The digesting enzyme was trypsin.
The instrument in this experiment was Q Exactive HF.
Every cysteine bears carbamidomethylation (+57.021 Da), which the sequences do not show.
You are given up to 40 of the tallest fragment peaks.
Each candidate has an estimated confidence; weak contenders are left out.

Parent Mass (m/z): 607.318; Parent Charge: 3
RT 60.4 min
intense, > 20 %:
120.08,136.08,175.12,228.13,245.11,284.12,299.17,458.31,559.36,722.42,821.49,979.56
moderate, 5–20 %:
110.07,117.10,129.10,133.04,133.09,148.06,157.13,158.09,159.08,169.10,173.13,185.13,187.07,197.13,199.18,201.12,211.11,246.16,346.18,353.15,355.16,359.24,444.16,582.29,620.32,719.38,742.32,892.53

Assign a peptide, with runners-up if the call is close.
VQAPADCVSAVYTVLAR (0.99)

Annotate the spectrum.
y1 175.12, y2 246.16, y3 359.24, y4 458.31, y5 559.36, y6 722.42, y7 821.49, y8 892.53, y9 979.56, b2 228.13, b3 299.17, b6 582.29, b7 742.32, y1-NH3 158.09, b2-NH3 211.11, internal LA-CO 157.13, internal SA 159.08, internal AP 169.10, internal TV-CO 173.13, internal LA 185.13, internal AD 187.07, internal TV 201.12, internal PAD 284.12, internal APAD 355.16, internal PADC 444.16, imm(C(cam)) 133.04, imm(Y) 136.08

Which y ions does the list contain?
y1, y2, y3, y4, y5, y6, y7, y8 and y9.